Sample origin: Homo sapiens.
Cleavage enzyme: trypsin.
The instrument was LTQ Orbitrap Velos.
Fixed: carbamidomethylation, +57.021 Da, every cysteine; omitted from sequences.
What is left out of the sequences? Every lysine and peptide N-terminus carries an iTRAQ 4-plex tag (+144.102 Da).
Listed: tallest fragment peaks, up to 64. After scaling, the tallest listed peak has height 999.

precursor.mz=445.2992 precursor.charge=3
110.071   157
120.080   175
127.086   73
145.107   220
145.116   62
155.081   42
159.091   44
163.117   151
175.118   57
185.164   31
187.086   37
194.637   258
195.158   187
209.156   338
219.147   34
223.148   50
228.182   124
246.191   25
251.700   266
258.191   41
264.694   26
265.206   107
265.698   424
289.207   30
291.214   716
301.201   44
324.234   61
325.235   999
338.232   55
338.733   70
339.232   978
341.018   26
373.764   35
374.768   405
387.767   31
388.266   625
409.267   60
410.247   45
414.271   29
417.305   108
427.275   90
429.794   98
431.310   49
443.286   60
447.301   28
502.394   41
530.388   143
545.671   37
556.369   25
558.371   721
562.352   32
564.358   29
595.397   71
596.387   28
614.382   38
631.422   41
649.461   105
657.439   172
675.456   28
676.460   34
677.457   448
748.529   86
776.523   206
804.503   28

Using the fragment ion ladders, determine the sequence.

The precursor at m/z 445.2992, charge 3+, has a neutral mass of 1332.876 Da.

y series, C-terminal residue first, counted from water plus a proton (19.018):
y1 291.214: +272.196 = K(+144.10)
y2 388.266: +97.052 = P
y4 558.371: +170.105 = a gap that may be A + V, or G + L/I (this step gives no order)
y5 657.439: +99.068 = V
y6 804.503: +147.064 = F
What remains between the final y ion and the whole peptide (MH+)? 529.38 = a gap that may be K(+144.10) + L/I, after taking off the terminal +144.10 (this step gives no order)

Start at 1.007 (a proton) and follow the b series from the N-terminus:
b1 417.305: +416.298 = K(+144.10) with the terminal +144.10
b2 530.388: +113.083 = L/I
b3 677.457: +147.069 = F
b4 776.523: +99.066 = V

These steps get as far as KLFV[170.105]PK, leaving the gaps open. Leu and Ile weigh the same, so both are written L.

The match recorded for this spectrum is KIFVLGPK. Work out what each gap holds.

Gap 170.105 -> LG (170.106)
The peptide's calculated mass is 1332.886 Da.

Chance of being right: 99%
Fragment assignments: 120.080: imm(F) | 127.086: GP-CO internal | 145.107: tag ion | 155.081: GP internal | 194.637: y2(2+) | 209.156: b1(2+) | 223.148: y3(2+) | 265.698: b2(2+) | 291.214: y1 | 339.232: b3(2+) | 388.266: y2 | 417.305: b1 | 427.275: y3-H2O | 502.394: a2 | 530.388: b2 | 558.371: y4 | 649.461: a3 | 657.439: y5 | 677.457: b3 | 748.529: a4 | 776.523: b4 | 804.503: y6